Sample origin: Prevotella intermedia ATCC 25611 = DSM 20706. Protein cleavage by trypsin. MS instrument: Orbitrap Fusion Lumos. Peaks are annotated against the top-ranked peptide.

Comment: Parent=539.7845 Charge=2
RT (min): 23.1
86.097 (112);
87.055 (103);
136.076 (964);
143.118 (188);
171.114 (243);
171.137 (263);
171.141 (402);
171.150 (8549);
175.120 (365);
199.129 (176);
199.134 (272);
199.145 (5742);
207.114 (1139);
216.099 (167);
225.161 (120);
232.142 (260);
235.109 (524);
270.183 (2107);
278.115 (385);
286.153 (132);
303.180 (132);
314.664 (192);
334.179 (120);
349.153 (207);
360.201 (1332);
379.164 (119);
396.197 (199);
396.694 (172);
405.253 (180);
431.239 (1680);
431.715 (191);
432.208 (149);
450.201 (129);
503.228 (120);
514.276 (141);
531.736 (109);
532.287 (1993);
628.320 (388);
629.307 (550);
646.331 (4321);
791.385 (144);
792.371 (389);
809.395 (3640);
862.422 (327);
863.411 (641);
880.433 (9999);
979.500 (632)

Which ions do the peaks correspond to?
y1: 175.120
y2: 232.142
y3: 303.180
y4: 360.201
y5: 431.239
y6: 532.287
y7: 646.331
y8: 809.395
y9: 880.433
y10: 979.500
b2: 199.145
b3: 270.183
y3-NH3: 286.153
y6-H2O: 514.276
y7-H2O: 628.320
y7-NH3: 629.307
y7-H2O(2+): 314.664
y8-H2O: 791.385
y8-NH3: 792.371
y8-H2O(2+): 396.197
y9-H2O: 862.422
y9-NH3: 863.411
y9-H2O(2+): 431.715
y9-NH3(2+): 432.208
a2: 171.150
internal-VA-CO: 143.118
internal-VA: 171.114
internal-AY-CO: 207.114
internal-NT: 216.099
internal-AY: 235.109
internal-YN: 278.115
internal-VAY: 334.179
internal-AYN: 349.153
internal-YNT: 379.164
internal-AYNT: 450.201
imm N: 87.055
imm Y: 136.076

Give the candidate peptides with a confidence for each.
{"VVAYNTAGAGR": 0.99}

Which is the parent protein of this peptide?
Cleaved adhesin domain-containing protein (PIOMA14_II_0220, A0A0T7ANW0), residues 772 to 782; the same sequence is also encoded elsewhere (other genes: 11).

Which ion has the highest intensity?
m/z: 880.433 | Ion: y9 | Description: the last 9 residues (AYNTAGAGR), charge 1+

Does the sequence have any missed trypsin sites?
None were missed.